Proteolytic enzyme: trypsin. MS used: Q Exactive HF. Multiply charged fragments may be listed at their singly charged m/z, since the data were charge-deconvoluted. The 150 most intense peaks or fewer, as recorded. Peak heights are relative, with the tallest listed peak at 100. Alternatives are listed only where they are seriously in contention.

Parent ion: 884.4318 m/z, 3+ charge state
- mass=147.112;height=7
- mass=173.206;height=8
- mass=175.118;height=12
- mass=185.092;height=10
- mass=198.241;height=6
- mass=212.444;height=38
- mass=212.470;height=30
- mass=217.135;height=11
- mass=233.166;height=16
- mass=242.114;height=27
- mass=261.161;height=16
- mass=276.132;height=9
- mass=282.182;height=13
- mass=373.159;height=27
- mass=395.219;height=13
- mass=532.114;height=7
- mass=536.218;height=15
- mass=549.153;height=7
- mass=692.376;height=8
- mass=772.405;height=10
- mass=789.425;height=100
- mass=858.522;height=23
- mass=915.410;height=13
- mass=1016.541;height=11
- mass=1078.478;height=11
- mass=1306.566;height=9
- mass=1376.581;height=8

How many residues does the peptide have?
22 residues in total.

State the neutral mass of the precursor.
2650.274 Da, calculated as (m/z − 1.00728) × 3.

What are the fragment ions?
ion	m/z
y1	175.118
y5	692.376
y6	789.425
y6++	395.219
y8	1016.541
b2	185.092
b3	242.114
b4	373.159
b5	536.218
b8	915.410
b9	1078.478
b11	1306.566
y6-NH3	772.405

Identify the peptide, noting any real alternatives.
1. [+42.0106]-AAGMYLEHYLDSIENLPFELQR: 99%